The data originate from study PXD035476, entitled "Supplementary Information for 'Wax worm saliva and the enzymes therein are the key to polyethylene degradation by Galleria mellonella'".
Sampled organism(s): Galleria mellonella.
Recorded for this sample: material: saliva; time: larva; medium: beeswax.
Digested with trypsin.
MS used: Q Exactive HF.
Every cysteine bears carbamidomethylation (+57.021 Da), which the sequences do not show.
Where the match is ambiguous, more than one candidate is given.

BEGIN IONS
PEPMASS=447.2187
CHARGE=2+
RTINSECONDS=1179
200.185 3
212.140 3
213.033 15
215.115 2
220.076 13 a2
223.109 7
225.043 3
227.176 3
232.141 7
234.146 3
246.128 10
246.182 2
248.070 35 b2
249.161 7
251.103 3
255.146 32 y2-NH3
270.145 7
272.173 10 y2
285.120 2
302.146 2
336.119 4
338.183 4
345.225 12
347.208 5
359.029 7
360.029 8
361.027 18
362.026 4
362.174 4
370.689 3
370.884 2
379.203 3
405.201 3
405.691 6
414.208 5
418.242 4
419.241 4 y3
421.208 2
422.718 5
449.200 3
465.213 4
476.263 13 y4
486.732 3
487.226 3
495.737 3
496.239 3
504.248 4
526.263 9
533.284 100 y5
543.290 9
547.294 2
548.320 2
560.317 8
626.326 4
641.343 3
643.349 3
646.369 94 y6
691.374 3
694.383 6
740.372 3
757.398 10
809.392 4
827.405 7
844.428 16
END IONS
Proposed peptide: SCLGGFPR (99%)
Modifications: only the fixed ones
Calculated monoisotopic mass: 892.4225 Da
Mass error: +0.4 ppm
Bond coverage: 5 of 7
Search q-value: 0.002
Observed mass: 892.423 Da
Specificity: one end was not made by the enzyme